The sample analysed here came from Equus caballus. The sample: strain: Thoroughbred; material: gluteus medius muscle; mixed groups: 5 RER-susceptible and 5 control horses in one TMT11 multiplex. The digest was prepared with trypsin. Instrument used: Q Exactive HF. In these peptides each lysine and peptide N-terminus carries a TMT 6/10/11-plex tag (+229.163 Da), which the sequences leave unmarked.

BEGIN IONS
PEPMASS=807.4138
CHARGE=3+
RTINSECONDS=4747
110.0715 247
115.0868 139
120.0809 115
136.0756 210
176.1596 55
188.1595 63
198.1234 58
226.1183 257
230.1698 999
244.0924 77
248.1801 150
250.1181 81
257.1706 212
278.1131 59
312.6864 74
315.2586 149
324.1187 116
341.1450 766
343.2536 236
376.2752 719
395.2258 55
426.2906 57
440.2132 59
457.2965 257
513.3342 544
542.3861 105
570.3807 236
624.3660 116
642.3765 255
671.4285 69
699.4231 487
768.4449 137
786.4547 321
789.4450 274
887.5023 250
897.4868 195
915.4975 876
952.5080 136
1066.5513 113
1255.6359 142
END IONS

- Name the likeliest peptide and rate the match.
  INLESEPQDVNYFEHK (confidence 0.99)

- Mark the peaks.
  {"110.07": "imm. H", "120.08": "imm. F", "136.08": "imm. Y", "198.12": "int(PQ-28)", "226.12": "int(PQ)", "230.17": "whole tag", "244.09": "int(QD)", "250.12": "int(NY-28)", "257.17": "y2^2", "278.11": "int(NY)", "312.69": "y3-18^2", "315.26": "a1", "341.15": "int(PQD)", "343.25": "b1", "376.28": "y1", "395.23": "y4^2", "440.21": "int(PQDV)", "457.30": "b2", "513.33": "y2", "542.39": "a3", "570.38": "b3", "624.37": "y3-18", "642.38": "y3", "671.43": "a4", "699.42": "b4", "768.44": "b5-18", "786.45": "b5", "789.45": "y4", "887.50": "a6", "897.49": "b6-18", "915.50": "b6", "952.51": "y5", "1066.55": "y6", "1255.64": "b9"}

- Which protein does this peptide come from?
  PDZ and LIM domain protein 3 (PDLIM3, F6RZN9), residues 103 to 118.

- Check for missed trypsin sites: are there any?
  Zero.